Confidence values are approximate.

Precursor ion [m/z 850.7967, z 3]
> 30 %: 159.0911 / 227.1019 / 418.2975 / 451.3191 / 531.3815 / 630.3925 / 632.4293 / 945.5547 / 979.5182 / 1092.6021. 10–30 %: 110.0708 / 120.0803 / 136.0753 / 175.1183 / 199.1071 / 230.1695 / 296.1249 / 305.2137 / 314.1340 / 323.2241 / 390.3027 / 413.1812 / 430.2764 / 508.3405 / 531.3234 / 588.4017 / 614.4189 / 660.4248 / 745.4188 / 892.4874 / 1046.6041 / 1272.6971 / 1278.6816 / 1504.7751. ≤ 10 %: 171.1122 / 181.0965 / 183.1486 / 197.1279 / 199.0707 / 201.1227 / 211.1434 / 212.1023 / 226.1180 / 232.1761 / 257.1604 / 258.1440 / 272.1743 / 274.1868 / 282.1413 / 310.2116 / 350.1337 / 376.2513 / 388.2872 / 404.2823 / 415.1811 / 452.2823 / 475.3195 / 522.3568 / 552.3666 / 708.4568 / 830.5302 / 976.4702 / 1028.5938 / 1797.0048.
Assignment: [TMTpro]-LLTPTDTPEWLSFDVTGVVR [very high, 99%]
PTMs: a TMTpro tag on the N-terminus
Elemental formula: C111[13C]7H185N25[15N]2O35
Monoisotopic mass: 2549.3702 Da
Error: -0.8 ppm
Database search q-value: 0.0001
Protein: Transforming growth factor beta-1 proprotein (Tgfb1, P04202)
Location: 186-205
Species: Mus musculus
Precursor neutral mass: 2549.368 Da
Residues the ladder does not order: P4-T5, P8-E9, G17-V18
Identified fragments: y9 (979.5182), b3 (632.4293), b1 (418.2975), b2 (531.3815), Imm-W (159.0911), y6 (630.3925), y10 (1092.6021), b6 (945.5547), int PE (227.1019), y8 (892.4874), b7 (1046.6041), cleaved tag (305.2137), Imm-F (120.0803), y11 (1278.6816), y1 (175.1183), y13 (1504.7751), y7 (745.4188), int TP (199.1071), a1 (390.3027), b9 (1272.6971), y5 (531.3234), int PEW (413.1812), int PTD-18 (296.1249), b3-18 (614.4189), y4 (430.2764), int PTD (314.1340), int LS (201.1227), int TP-28 (171.1122), y2-17 (257.1604), y2 (274.1868), b5 (830.5302), int SFD (350.1337), int VTG (258.1440), int TP-18 (181.0965), b7-18 (1028.5938), int TPTD (415.1811)

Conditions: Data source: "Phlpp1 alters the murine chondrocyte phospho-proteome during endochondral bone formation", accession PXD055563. The sample is from Mus musculus. Recorded for this sample: material: chondrocytes; extract: total protein (unenriched); fraction: 12. Protein digestion was performed with trypsin. Source instrument: Orbitrap Fusion Lumos.